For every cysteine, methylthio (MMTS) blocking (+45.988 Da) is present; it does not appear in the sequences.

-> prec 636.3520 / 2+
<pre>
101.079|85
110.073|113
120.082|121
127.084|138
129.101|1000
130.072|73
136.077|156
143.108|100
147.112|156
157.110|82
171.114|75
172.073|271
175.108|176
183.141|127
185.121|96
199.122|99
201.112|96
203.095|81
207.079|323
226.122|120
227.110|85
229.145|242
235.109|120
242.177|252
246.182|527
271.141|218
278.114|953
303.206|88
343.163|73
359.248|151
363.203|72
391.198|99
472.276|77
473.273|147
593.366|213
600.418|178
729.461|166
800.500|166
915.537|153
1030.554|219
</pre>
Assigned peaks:
* 147.11 = y1 +K
* 600.42 = y5
* 729.46 = y6 +E
* 800.50 = y7 +A
* 1030.55 = y9 +DD
* 129.10 = y1-H2O
ID: AGLDDAEALIRK
ID confidence: highly likely, 90%
Other contenders: -
Calculated mass: 1270.6881 Da | Backbone bonds with an ion: 5 of 11 | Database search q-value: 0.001

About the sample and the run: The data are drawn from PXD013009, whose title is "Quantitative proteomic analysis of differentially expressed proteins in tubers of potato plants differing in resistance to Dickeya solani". Sample organism: Solanum tuberosum. The sample: material: tuber tissue. The peptides come from proteins digested with trypsin. Run on Q Exactive.